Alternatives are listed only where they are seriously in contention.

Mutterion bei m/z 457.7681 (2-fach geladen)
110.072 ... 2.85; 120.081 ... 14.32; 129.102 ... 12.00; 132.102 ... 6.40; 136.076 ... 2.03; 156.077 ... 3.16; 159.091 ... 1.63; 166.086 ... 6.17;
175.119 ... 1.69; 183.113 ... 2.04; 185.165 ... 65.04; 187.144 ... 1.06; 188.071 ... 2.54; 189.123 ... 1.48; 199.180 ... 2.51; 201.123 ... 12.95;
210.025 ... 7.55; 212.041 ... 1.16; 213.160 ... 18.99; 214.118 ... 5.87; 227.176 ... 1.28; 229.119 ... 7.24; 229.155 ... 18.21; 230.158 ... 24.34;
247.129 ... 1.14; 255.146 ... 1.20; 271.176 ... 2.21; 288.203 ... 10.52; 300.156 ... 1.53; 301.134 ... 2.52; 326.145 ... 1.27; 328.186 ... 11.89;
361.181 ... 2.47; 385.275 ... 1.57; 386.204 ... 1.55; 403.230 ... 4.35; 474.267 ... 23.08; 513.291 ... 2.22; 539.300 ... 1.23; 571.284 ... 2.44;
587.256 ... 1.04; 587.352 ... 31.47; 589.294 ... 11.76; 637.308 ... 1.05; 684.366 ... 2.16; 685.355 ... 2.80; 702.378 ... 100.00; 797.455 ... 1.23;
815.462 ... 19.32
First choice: VLDLADRL
Match probability: 0.99
Calculated monoisotopic mass: 913.5233 Da
Precursor mass error: -1.8 ppm
Backbone bonds with an ion: 7 of 7
Protein: E3 ubiquitin-protein ligase MARCHF5 (MARCHF5, Q9NX47)
Taxon: Homo sapiens
Observed mass: 913.522 Da
Order not shown by the fragments: none
Fragment assignments: y1 (132.10) | y2 (288.20) | y3 (403.23) | y4 (474.27) | y5 (587.35) | y6 (702.38) | y7 (815.46) | b2 (213.16) | b3 (328.19) | y2-17 (271.18) | y3-17 (386.20) | y6-18 (684.37) | y6-17 (685.36) | y7-18 (797.46) | a2 (185.17) | internal-LD-28 (201.12) | internal-LD (229.12) | internal-DLA (300.16)

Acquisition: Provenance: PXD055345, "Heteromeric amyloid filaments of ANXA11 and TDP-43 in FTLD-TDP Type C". In terms of species, the sample is from Homo sapiens. Recorded for this sample: material: prefrontal cortex, sarkosyl-insoluble filament extract; clinical group: FTLD-TDP type C; extract: sarkosyl-insoluble, chymotrypsin digest; fraction: 3. Proteins were proteolysed with chymotrypsin. The instrument was Q Exactive Plus, and the fragmentation method was HCD.